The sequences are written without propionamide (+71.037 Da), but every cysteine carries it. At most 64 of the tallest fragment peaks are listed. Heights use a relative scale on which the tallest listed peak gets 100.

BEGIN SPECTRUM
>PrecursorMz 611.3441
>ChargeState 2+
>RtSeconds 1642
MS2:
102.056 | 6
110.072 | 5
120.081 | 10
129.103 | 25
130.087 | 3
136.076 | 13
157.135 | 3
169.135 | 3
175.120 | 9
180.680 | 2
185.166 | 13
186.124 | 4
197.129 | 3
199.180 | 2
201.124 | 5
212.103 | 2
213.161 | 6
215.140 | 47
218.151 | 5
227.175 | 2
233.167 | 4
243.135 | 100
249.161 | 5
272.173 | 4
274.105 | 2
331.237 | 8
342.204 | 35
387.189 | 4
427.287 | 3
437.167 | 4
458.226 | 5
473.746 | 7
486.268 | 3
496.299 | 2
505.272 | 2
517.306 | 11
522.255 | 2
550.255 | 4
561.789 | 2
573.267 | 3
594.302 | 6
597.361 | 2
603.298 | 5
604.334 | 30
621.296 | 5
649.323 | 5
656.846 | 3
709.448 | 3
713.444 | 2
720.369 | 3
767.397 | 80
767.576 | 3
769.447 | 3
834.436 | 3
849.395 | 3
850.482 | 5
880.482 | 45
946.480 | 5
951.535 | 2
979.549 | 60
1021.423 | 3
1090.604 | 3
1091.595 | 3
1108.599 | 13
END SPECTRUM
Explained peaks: y2+ at 218.151, y3+ at 331.237, y6+ at 604.334, y7+ at 767.397, y8+ at 880.482, y9+ at 979.549, y10+ at 1108.599, b2+ at 243.135, b3+ at 342.204, y1-H2O+ at 129.103, y1-NH3+ at 130.087, y2-NH3+ at 201.124, a2+ at 215.140, int VI-CO at 185.166, int VI at 213.161, int SGE at 274.105, int SGEL at 387.189, int YSGE at 437.167, int EVIY at 505.272, immonium E at 102.056, immonium Y at 136.076
Proposed peptide: IEVIYSGELAK (prob. 0.99)
Mods: none | Chemical formula: C56H92N12O18 | Theoretical neutral mass: 1220.6653 Da | Precursor error: +6.9 ppm | Share of listed intensity explained: 75% | Bonds covered: 7 of 10 | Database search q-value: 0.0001 | Residues the ladder does not order: S6-E8, A10-K11

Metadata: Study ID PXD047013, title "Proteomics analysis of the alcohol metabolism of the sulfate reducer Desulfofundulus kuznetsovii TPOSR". Species: Desulfofundulus sp. TPOSR. Recorded for this sample: strain: TPOSR (DSM 110707); genome: GCF_011393055.1; material: cells; treatment: lactate (20 mM) as electron donor; time: mid-exponential phase. Enzyme: trypsin. Acquisition: HCD on Orbitrap Exploris 480.